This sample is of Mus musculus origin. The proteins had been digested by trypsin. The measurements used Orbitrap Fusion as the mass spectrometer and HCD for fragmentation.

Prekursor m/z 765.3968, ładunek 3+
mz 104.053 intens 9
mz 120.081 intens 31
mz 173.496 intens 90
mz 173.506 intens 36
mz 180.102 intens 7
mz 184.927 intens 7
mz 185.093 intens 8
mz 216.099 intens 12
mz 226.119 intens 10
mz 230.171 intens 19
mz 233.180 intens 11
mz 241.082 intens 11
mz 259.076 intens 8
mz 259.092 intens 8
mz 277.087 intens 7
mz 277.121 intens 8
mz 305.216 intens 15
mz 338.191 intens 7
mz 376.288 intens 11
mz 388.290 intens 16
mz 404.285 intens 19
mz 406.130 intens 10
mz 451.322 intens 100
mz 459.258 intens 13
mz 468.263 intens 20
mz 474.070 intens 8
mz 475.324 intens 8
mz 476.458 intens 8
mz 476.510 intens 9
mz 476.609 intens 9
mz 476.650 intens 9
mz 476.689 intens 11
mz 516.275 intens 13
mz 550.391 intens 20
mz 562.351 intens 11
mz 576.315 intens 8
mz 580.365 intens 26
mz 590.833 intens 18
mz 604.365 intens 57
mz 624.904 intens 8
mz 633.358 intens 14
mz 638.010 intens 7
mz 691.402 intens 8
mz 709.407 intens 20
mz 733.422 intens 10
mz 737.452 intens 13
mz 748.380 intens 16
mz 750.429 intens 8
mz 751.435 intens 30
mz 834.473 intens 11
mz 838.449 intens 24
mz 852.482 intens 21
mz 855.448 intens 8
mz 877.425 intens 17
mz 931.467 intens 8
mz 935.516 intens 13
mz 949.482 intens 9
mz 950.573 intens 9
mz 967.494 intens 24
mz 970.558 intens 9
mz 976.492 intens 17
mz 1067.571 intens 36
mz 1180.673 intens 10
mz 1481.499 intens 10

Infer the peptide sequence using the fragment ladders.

The precursor ion at m/z 765.3968 carries charge 3+, so its neutral mass is 2293.169 Da.

Reading the y ions from the C-terminus, with water plus a proton (19.018) as the start:
y1 451.322: +432.304 = K(+304.21)
y2 580.365: +129.043 = E
y3 709.407: +129.042 = E
y4 838.449: +129.042 = E
y5 967.494: +129.045 = E
Remainder from the last y ion to MH+: 1326.68 = residues not identified by this step

b series (read from the N-terminus; start 1.007, a proton):
b1 404.285: +403.278 = V with the terminal +304.21
b2 475.324: +71.039 = A
b3 604.365: +129.041 = E
b4 751.435: +147.070 = F
b5 852.482: +101.047 = T
b7 1067.571: +215.089 = a gap consistent with N + T, or Q + S

Given the precursor mass, the b ion at 1067.571 and the y ion at 967.494 break bonds that are 260.12 apart: a gap consistent with L/I + M(+15.99), or P + Y

Result: (+304.21)-VAEFT[215.089 Da][260.12 Da]EEEEK(+304.21), incomplete where a mass is shown.

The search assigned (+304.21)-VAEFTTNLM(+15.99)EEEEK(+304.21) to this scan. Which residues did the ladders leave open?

215.089 = TN (calculated 215.091)
260.12 = LM(+15.99) (calculated 260.119)
Its calculated mass is 2293.164 Da, and the precursor gives 2293.169.

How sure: near certain
Peak labels: 104.053 -> imm. M, 120.081 -> imm. F, 216.099 -> TN internal, 241.082 -> EE-H2O internal, 259.076 -> M(+15.99)E-H2O internal, 259.092 -> EE internal, 277.087 -> M(+15.99)E internal, 277.121 -> EF internal, 305.216 -> tag ion, 376.288 -> a_1, 404.285 -> b_1, 406.130 -> M(+15.99)EE internal, 451.322 -> y_1, 475.324 -> b_2, 562.351 -> y_2-H2O, 580.365 -> y_2, 604.365 -> b_3, 691.402 -> y_3-H2O, 709.407 -> y_3, 733.422 -> b_4-H2O, 751.435 -> b_4, 834.473 -> b_5-H2O, 838.449 -> y_4, 852.482 -> b_5, 935.516 -> b_6-H2O, 949.482 -> y_5-H2O, 967.494 -> y_5, 1067.571 -> b_7